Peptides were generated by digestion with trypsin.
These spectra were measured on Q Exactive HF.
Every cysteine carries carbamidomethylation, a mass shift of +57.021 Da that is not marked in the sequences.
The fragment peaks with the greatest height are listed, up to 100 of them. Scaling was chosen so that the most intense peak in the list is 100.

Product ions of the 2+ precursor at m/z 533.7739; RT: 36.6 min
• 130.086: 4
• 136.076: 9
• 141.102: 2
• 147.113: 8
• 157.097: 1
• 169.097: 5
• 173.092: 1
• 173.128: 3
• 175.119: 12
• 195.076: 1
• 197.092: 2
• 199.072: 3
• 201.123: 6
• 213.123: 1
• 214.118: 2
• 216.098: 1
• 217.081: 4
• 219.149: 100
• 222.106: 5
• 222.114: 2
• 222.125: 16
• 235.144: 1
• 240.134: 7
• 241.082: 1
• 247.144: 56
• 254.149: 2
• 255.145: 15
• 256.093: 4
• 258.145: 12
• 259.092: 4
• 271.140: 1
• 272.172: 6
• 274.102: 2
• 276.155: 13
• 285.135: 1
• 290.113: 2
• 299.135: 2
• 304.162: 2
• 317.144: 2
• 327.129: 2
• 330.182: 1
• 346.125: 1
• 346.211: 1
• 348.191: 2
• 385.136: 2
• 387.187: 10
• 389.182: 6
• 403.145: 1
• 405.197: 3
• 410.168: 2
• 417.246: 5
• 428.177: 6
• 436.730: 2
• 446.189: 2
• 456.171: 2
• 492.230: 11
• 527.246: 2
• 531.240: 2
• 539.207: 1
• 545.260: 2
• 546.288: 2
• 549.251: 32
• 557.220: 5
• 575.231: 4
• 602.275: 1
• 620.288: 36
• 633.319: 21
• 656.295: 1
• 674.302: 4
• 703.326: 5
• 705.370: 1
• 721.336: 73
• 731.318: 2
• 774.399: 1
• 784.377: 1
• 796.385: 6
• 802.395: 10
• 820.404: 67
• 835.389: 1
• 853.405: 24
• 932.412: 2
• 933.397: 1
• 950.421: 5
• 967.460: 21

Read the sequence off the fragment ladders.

The precursor is at m/z 533.7739, its charge is 2+, and its neutral mass is 1065.533 Da.

The y ladder begins at 19.018 (water plus a proton) and is read from the C-terminus:
y1 147.113: +128.095 = K
y2 276.155: +129.042 = E
y3 405.197: +129.042 = E
y4 492.230: +87.033 = S
y5 549.251: +57.021 = G
y6 620.288: +71.037 = A
y7 721.336: +101.048 = T
y8 820.404: +99.068 = V
Gap between the last y ion and the whole peptide (MH+): 246.14 = a gap that could be F + V

Start at 1.007 (a proton) and follow the b series from the N-terminus:
b2 247.144: +246.137 = a gap that could be F + V
b3 346.211: +99.067 = V

Result: [246.137 Da]VTAGSEEK, incomplete where a mass is shown.

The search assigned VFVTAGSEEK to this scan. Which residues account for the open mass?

VF accounts for the 246.137 gap (calc. 246.137).
Its calculated mass is 1065.534 Da, and the precursor gives 1065.533.

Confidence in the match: 99%
Labelled peaks: 147.113 (y1), 276.155 (y2), 405.197 (y3), 492.230 (y4), 549.251 (y5), 620.288 (y6), 721.336 (y7), 820.404 (y8), 247.144 (b2), 346.211 (b3), 130.086 (y1-NH3), 258.145 (y2-H2O), 387.187 (y3-H2O), 531.240 (y5-H2O), 602.275 (y6-H2O), 703.326 (y7-H2O), 802.395 (y8-H2O), 219.149 (a2), 173.092 (internal-TA), 173.128 (internal-VT-CO), 199.072 (internal-SE-H2O), 201.123 (internal-VT), 216.098 (internal-AGS), 217.081 (internal-SE), 241.082 (internal-EE-H2O), 256.093 (internal-GSE-H2O), 259.092 (internal-EE), 274.102 (internal-GSE), 317.144 (internal-TAGS), 330.182 (internal-FVT-H2O), 346.125 (internal-SEE), 348.191 (internal-FVT), 403.145 (internal-GSEE)
Probable second peptide in the scan: VNGYSEIER (2+, m/z 533.76): 175.119 (y1), 214.118 (b2), 271.140 (b3), 304.162 (y2), 417.246 (y3), 546.288 (y4), 633.319 (y5), 796.385 (y6), 853.405 (y7)